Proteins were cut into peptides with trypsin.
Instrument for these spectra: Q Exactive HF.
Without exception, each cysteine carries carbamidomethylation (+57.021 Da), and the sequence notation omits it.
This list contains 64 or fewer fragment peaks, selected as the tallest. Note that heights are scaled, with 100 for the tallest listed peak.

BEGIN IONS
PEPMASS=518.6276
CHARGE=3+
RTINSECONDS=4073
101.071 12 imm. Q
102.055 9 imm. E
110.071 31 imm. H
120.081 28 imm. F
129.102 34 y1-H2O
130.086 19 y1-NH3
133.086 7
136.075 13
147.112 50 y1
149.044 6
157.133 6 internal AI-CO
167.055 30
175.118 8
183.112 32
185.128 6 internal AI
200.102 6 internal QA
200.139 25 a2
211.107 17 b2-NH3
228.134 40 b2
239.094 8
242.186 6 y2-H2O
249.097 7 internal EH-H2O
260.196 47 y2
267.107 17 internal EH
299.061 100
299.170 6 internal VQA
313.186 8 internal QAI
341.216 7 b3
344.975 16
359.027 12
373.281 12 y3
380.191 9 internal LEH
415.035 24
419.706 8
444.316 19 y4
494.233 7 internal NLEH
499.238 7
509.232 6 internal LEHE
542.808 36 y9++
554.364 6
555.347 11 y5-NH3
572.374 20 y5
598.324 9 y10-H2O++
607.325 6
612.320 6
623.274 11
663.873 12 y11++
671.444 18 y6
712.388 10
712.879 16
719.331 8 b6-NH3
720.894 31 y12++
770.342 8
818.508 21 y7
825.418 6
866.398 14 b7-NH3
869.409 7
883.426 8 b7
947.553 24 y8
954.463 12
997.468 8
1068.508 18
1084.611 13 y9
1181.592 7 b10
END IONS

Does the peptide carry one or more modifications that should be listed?
No, none.

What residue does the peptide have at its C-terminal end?
Lysine, written K.

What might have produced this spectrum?
LNLEHEFVQAILK (0.99)

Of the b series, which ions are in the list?
b2, b3, b7 and b10.

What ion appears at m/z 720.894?
m/z 720.894, ion y12++, the last 12 residues (NLEHEFVQAILK), charge 2+.

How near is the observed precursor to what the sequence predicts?
Computed m/z 518.6277, giving -0.2 ppm error.